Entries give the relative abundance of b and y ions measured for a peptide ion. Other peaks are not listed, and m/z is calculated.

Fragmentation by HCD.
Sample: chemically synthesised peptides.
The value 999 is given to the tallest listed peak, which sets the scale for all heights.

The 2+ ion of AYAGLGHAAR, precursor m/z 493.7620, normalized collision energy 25
[
	175.119: 50 (y1)
	235.108: 500 (b2)
	246.156: 50 (y2)
	256.140: 20 (y5++)
	306.145: 140 (b3)
	312.682: 40 (y6++)
	317.193: 100 (y3)
	341.193: 290 (y7++)
	363.166: 140 (b4)
	376.712: 999 (y8++)
	454.252: 160 (y4)
	458.243: 320 (y9++)
	476.250: 140 (b5)
	511.274: 669 (y5)
	533.272: 20 (b6)
	624.358: 130 (y6)
	670.331: 30 (b7)
	681.379: 579 (y7)
	741.368: 30 (b8)
	752.416: 889 (y8)
	812.405: 30 (b9)
]

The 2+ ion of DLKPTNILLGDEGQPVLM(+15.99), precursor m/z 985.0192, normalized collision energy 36
[
	166.053: 450 (y1)
	229.118: 30 (b2)
	279.137: 999 (y2)
	357.213: 20 (b3)
	378.206: 40 (y3)
	475.258: 929 (y4)
	603.317: 10 (y5)
	669.357: 30 (b6)
	782.441: 90 (b7)
	895.525: 80 (b8)
	1008.609: 60 (b9)
	1065.630: 20 (b10)
	1180.657: 30 (b11)
	1309.700: 10 (b12)
	1366.721: 10 (b13)
	1494.780: 20 (b14)
]

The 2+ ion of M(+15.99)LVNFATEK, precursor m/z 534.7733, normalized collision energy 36
[
	147.113: 500 (y1)
	261.127: 649 (b2)
	276.155: 300 (y2)
	360.195: 470 (b3)
	377.203: 819 (y3)
	448.240: 480 (y4)
	595.309: 460 (y5)
	621.307: 50 (b5)
	709.352: 999 (y6)
	793.391: 20 (b7)
	808.420: 999 (y7)
	921.504: 200 (y8)
]